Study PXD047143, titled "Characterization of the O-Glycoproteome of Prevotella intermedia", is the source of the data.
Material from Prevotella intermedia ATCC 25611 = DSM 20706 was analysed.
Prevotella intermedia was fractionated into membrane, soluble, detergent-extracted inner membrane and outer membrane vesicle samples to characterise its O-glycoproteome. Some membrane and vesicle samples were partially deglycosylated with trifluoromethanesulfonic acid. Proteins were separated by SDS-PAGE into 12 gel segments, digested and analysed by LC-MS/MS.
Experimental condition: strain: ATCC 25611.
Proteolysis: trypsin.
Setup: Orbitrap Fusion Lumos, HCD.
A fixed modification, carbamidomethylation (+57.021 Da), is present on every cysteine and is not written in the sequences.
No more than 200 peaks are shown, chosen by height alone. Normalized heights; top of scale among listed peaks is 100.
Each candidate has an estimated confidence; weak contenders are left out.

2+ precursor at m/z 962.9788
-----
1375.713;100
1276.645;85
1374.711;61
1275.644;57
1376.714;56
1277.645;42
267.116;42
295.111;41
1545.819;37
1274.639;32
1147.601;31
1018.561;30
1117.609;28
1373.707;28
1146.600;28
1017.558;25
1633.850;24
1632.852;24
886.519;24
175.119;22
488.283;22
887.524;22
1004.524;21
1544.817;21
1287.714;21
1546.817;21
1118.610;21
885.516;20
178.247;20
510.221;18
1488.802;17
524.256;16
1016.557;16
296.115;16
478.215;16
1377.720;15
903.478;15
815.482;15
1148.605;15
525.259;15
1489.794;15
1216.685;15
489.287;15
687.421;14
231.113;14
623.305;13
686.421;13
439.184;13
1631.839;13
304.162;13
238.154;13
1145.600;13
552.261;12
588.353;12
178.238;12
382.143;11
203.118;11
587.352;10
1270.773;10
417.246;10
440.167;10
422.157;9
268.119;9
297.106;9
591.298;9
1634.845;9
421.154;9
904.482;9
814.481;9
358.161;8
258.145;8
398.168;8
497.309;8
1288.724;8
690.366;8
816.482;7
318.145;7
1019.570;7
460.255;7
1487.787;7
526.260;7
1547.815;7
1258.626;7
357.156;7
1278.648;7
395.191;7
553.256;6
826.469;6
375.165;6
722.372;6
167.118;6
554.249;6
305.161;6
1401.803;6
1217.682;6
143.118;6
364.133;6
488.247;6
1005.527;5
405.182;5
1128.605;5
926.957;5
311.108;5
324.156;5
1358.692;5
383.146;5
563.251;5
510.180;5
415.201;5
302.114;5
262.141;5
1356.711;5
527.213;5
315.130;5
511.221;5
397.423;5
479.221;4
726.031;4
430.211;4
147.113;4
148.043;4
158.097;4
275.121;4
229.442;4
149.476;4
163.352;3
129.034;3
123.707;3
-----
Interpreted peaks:
175.119  y_1
304.162  y_2
417.246  y_3
488.283  y_4
587.352  y_5
686.421  y_6
814.481  y_7
885.516  y_8
1016.557  y_9
1145.600  y_10
1274.639  y_11
1373.707  y_12
295.111  b_2
382.143  b_3
231.113  b_2-CH4SO
318.145  b_3-CH4SO
364.133  b_3-H2O
375.165  b_4-CH4SO
421.154  b_4-H2O
488.247  b_5-CH4SO
267.116  a_2
258.145  int SGI
358.161  int VEE
430.211  int MAQV
268.119  a_2 isotope
296.115  b_2 isotope
383.146  b_3 isotope
489.287  y_4 isotope
Candidate: M[+15.9949]FSGIVEEMAQVVAIER - 0.99
Backbone bonds with an ion: 14 of 16; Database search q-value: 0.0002